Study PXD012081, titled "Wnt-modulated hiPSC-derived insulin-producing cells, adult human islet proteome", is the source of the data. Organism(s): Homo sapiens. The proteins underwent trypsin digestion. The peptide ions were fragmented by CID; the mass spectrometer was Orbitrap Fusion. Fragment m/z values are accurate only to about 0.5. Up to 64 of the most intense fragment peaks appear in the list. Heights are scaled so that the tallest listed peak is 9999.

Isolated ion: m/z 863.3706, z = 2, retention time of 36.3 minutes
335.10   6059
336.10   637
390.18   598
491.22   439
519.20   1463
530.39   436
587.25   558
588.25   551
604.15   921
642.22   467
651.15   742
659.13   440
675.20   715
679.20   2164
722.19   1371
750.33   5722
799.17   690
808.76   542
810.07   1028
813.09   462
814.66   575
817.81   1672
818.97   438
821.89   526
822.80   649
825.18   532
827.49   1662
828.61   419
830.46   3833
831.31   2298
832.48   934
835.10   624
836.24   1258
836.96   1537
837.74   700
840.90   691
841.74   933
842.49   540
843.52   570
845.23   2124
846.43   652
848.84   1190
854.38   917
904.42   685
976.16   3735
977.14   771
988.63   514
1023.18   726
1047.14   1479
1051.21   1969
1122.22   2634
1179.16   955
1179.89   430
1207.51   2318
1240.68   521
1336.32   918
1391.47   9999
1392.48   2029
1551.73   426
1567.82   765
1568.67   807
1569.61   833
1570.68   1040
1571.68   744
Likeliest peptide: [TMT6plex]-C[Carbamidomethyl]EC[Carbamidomethyl]APGFAGPDC[Carbamidomethyl]R
How sure: 0.99
Other possibilities: none found
Theoretical neutral mass: 1724.7272 Da | Intensity explained: 58% | Bond coverage: 10 of 12 | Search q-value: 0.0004 | Neutral mass: 1724.727 Da | Residues whose order the peaks leave open: P5-G6, P10-D11
Ions assigned: 335.10: y2, 390.18: b1, 491.22: a2, 519.20: b2, 587.25: y5-17, 604.15: y5, 651.15: a3, 675.20: y6, 679.20: b3, 722.19: a4, 750.33: b4, 854.38: precursor-18^2, 904.42: b6, 976.16: y9, 977.14: y9 iso1, 1047.14: y10, 1051.21: b7, 1122.22: b8, 1179.16: b9, 1207.51: y11, 1336.32: y12, 1391.47: b11, 1392.48: b11 iso1, 1551.73: b12